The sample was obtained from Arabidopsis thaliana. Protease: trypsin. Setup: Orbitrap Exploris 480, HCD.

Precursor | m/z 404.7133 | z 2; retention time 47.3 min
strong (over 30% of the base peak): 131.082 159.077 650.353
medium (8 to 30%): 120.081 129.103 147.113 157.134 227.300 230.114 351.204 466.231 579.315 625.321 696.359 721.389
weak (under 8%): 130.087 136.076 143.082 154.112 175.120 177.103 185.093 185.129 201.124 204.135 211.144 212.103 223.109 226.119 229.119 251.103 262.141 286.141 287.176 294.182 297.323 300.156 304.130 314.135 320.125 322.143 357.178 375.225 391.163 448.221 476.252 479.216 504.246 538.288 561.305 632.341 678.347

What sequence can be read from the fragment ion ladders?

The precursor sits at m/z 404.7133 with charge 2+, so the neutral mass is 807.412 Da.

y series, reading in from the C-terminus, initial value water plus a proton (19.018):
y1 147.113: +128.095 = K
y2 294.182: +147.069 = F
y3 351.204: +57.022 = G
y4 466.231: +115.027 = D
y5 579.315: +113.084 = L/I
y6 650.353: +71.038 = A
y7 721.389: +71.036 = A
From the last y ion to the intact peptide (MH+): 87.03 = S

b ladder, read from the N-terminal end, beginning with a proton (1.007):
b2 159.077: +158.070 = a gap, perhaps A + S, or G + T
b3 230.114: +71.037 = A

For the matched peptide, SAALDGFK, the calculated mass is 807.413 Da. The ladders do not distinguish L from I.

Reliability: 0.99
Labelled peaks:
imm(F)	120.081
y1-H2O	129.103
y1-NH3	130.087
a2	131.082
AA internal	143.082
y1	147.113
AL-CO internal	157.134
b2	159.077
AL internal	185.129
LD-CO internal	201.124
b3-H2O	212.103
LD internal	229.119
b3	230.114
LDG internal	286.141
y2	294.182
ALD internal	300.156
DGF internal	320.125
y3	351.204
ALDG internal	357.178
y4-H2O	448.221
y4	466.231
y5-H2O	561.305
y5	579.315
y6-H2O	632.341
y6	650.353
y7	721.389